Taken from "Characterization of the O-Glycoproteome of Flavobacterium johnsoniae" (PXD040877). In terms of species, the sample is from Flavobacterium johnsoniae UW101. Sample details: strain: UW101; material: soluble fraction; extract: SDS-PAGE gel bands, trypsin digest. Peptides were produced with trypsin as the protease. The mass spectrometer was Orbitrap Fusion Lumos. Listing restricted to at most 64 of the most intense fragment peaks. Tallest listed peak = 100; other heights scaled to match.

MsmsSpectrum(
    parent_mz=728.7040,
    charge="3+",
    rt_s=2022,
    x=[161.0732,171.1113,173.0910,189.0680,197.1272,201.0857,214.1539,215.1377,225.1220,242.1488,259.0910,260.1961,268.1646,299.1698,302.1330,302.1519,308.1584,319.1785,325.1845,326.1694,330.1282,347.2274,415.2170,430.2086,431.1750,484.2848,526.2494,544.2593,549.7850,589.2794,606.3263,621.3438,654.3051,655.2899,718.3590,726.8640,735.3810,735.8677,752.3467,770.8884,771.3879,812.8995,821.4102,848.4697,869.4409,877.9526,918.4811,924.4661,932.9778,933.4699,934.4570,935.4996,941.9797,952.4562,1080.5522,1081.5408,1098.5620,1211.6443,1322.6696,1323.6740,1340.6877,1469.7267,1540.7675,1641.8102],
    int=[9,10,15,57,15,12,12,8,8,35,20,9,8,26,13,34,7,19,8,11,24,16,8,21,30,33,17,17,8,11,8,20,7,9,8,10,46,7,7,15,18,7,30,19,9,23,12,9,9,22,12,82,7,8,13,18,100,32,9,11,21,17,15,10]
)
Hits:
#1 MGLQLTAEEIYSINHHSLK, probability 0.99
Calculated mass: 2183.1045 Da
Share of listed intensity explained: 85%
From protein: Dipeptidyl-peptidase (Fjoh_0416, A5FMW8)
Taxon: Flavobacterium johnsoniae
Order not fixed by the main ion series: M1-G2, L18-K19
Identified fragments: y9 1098.56 | y8 935.50 | b2 189.07 | y6 735.38 | internal-LQ 242.15 | b3 302.15 | y4 484.28 | y10 1211.64 | internal-TAEE 431.18 | y14++ 821.41 | internal-GLQ 299.17 | internal-AEE 330.13 | y15++ 877.95 | y16-NH3++ 933.47 | y11 1340.69 | b4 430.21 | internal-EE 259.09 | y5 621.34 | y7 848.47 | y13++ 13C 771.39 | y9-NH3 1081.54 | y12 1469.73 | y3 347.23 | internal-LT-H2O 197.13 | y13++ 770.89 | internal-TA 173.09 | y13 1540.77 | internal-TAE 302.13 | y9-H2O 1080.55 | internal-LQ-CO 214.15 | internal-AE 201.09 | y8-NH3 918.48 | y11-H2O 13C 1323.67 | internal-GL 171.11 | y14 1641.81 | y16-H2O++ 932.98 | y15-NH3++ 869.44 | a2 161.07 | y2 260.20 | y11-H2O 1322.67 | internal-LTAE 415.22 | internal-LT 215.14 | y6-NH3 718.36 | y10++ 606.33 | y9++ 549.79 | y14-NH3++ 812.90 | y16++ 941.98